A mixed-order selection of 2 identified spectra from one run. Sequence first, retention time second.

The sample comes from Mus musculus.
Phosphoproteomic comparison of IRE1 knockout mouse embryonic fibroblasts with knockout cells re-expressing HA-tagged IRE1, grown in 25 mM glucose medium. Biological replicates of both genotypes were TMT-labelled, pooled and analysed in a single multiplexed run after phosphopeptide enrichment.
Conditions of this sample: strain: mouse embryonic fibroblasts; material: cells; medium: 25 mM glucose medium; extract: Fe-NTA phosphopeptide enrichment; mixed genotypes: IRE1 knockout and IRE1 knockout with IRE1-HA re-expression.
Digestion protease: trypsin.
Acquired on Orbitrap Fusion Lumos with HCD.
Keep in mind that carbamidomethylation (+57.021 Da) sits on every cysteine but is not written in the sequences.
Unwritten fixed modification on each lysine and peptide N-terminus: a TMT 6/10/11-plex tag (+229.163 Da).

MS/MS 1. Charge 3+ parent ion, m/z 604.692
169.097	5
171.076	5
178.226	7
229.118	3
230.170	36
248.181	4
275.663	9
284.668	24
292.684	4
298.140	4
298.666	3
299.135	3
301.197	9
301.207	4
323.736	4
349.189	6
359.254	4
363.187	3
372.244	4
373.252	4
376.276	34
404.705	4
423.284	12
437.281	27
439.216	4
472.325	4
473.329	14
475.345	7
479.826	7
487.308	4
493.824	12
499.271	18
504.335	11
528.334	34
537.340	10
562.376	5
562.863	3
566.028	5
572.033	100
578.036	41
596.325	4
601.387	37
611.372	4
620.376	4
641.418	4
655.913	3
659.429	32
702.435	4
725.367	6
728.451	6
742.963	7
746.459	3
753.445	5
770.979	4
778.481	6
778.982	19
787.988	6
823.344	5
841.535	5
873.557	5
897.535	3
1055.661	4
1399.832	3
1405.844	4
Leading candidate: SKAQLS(+79.97)PSVK (99%)
Peak identities:
572.033  prec-H3PO4+++
230.170  intact tag
376.276  y1
528.334  b6-H3PO4++
659.429  y4
437.281  b4++
493.824  b5++
475.345  y2
728.451  y5-H3PO4
562.376  y3
873.557  b4
841.535  y6-H3PO4
373.252  b3++
620.376  b8-H3PO4++
641.418  y4-H2O
1055.661  b6-H3PO4
RT (min): 96.0

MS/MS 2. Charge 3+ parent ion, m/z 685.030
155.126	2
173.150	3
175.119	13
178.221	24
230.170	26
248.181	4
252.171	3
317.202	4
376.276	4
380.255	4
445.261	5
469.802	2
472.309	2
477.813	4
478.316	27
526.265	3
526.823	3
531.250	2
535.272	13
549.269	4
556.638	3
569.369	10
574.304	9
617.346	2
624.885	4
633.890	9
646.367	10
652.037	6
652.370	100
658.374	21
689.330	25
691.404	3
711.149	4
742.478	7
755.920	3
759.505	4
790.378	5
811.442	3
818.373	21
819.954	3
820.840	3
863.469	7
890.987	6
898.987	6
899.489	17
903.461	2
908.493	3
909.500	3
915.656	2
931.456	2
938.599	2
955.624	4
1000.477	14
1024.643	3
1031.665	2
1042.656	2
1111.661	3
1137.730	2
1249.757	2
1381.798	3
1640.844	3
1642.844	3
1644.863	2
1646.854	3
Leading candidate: SQEDEIS(+79.97)PVNKIR (99%)
Peak identities:
652.370  prec-H3PO4+++
478.316  y6++
230.170  intact tag
689.330  b4
818.373  b5
1000.477  b7-H3PO4
175.119  y1
569.369  y8-H3PO4++
574.304  b3
633.890  y9-H3PO4++
742.478  y4-NH3
890.987  b12-H3PO4++
445.261  b2
790.378  a5
317.202  b1
955.624  y6
380.255  y4++
759.505  y4
691.404  y10-H3PO4++
755.920  y11-H3PO4++
1381.798  y10-H3PO4
1024.643  y7-H3PO4
819.954  y12-H3PO4++
938.599  y6-NH3
1137.730  y8-H3PO4
469.802  y6-NH3++
931.456  b6
903.461  a6
472.309  int NK
RT (min): 110.0